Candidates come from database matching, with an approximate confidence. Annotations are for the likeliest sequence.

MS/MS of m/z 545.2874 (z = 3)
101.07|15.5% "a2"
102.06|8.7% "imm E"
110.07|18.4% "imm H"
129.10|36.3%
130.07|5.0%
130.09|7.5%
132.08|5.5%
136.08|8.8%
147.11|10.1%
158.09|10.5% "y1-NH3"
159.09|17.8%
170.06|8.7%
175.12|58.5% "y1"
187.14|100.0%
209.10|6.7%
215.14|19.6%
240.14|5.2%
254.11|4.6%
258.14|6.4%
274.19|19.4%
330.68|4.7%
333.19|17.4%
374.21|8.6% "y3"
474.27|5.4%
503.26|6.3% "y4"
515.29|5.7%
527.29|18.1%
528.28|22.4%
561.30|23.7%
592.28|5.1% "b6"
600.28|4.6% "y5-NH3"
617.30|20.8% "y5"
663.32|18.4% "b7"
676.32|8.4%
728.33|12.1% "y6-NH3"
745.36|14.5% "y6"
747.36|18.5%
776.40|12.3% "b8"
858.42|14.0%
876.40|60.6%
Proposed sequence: AGPTHQAILQNEQAR - 99%
PTMs: none; Calculated monoisotopic mass: 1632.8332 Da; Error: +4.4 ppm; Bonds covered: 8 of 14; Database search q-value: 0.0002; Protein match: Probable aspartic-type endopeptidase OPSB (NCU02956, Q7SH13); Protein's organism: Neurospora crassa; Order not fixed by the main ion series: A1-Q6, Q13-A14

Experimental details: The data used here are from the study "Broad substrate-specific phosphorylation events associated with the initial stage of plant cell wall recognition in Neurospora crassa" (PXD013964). Derived from Neurospora crassa. Proteins were proteolysed with trypsin. Tandem mass spectra were obtained on Q Exactive.